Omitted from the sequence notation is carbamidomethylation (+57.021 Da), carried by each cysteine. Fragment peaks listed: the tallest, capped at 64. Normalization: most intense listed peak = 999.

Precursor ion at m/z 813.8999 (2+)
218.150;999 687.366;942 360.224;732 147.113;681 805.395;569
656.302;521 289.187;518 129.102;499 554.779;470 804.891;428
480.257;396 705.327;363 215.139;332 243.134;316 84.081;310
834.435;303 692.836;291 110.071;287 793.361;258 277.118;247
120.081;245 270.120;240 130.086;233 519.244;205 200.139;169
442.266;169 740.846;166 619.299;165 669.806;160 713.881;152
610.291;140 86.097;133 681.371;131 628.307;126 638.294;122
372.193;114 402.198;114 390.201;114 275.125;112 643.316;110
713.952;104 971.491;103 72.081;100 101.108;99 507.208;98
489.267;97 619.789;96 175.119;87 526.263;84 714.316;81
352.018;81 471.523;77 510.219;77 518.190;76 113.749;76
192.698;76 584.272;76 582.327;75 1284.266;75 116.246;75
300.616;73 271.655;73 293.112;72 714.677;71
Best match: EIFEHHFPTEAAAK - 99%
Modifications: none
Formula: C75H107N19O22
Calculated monoisotopic mass: 1625.7838 Da
Mass error: +0.9 ppm
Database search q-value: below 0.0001
Neutral mass: 1625.785 Da
Order not shown by the fragments: E1-I2, P8-T9
Peak assignments: 147.113 = y1 | 218.150 = y2 | 289.187 = y3 | 360.224 = y4 | 489.267 = y5 | 687.366 = y7 | 834.435 = y8 | 971.491 = y9 | 554.779 = y10²⁺ | 619.299 = y11²⁺ | 692.836 = y12²⁺ | 243.134 = b2 | 390.201 = b3 | 519.244 = b4 | 656.302 = b5 | 793.361 = b6 | 669.806 = b11²⁺ | 705.327 = b12²⁺ | 740.846 = b13²⁺ | 129.102 = y1-H2O | 130.086 = y1-NH3 | 200.139 = y2-H2O | 610.291 = y11-H2O²⁺ | 372.193 = b3-H2O | 638.294 = b5-H2O | 215.139 = a2 | 628.307 = a5 | 804.891 = parent-H2O²⁺ | 275.125 = internal HH | 277.118 = internal FE | 84.081 = imm K-NH3 | 86.097 = imm L/I | 101.108 = imm K | 110.071 = imm H | 120.081 = imm F | 805.395 = parent-H2O²⁺ isotope

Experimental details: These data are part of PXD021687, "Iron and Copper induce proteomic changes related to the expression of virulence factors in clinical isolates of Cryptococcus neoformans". Sample source (organism): Cryptococcus neoformans VNI. Conditions of this sample: strain: clinical isolate 2807 (VNI); material: cytoplasmic protein extract of yeast cells; medium: minimal medium. Enzymatic digestion was performed using trypsin. The experiment used Q Exactive HF as its mass spectrometer.